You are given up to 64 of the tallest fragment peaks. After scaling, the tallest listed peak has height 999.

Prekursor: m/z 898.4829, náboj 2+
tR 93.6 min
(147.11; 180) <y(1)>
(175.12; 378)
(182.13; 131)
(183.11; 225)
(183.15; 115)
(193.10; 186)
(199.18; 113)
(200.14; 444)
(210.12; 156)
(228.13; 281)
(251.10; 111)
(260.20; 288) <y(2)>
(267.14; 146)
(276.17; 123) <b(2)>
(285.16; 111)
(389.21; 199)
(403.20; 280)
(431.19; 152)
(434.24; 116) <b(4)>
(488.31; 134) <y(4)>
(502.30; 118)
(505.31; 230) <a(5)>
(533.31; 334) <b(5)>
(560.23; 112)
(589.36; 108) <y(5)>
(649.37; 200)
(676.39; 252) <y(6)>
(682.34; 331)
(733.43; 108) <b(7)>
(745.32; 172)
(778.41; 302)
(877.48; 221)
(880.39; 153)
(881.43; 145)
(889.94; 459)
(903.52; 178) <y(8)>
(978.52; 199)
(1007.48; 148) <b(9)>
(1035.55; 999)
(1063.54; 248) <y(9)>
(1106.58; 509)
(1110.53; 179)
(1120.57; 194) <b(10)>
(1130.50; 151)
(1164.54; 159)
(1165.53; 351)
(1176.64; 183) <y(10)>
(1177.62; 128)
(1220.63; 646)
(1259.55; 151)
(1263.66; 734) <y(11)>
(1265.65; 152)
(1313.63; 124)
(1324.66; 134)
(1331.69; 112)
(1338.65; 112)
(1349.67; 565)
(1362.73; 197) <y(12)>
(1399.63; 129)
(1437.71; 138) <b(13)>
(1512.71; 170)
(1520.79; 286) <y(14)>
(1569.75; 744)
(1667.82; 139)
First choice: KFSAVSLC(cam)NISTEVLK
Conf.: 99%
Formula: C79H134N20O25S | Theoretical neutral mass: 1794.9550 Da | Explained intensity: 27% | Bonds covered: 13 of 15 | Species: Homo sapiens | Measured neutral mass: 1794.951 Da

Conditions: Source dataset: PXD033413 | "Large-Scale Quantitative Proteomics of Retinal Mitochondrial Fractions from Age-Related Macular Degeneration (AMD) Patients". The sample derives from Homo sapiens. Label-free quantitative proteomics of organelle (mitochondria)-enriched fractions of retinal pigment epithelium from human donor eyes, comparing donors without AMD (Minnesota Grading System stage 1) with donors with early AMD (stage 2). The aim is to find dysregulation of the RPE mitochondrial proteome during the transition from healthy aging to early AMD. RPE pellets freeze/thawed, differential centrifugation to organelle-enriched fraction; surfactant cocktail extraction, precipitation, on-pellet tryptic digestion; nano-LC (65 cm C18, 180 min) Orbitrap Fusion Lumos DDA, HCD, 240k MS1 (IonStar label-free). Sample details: material: retinal pigment epithelium, organelle-enriched fraction; clinical group: no AMD (Minnesota Grading System stage 1). The proteins had been digested by trypsin. Note that the instrument was Orbitrap Fusion Lumos.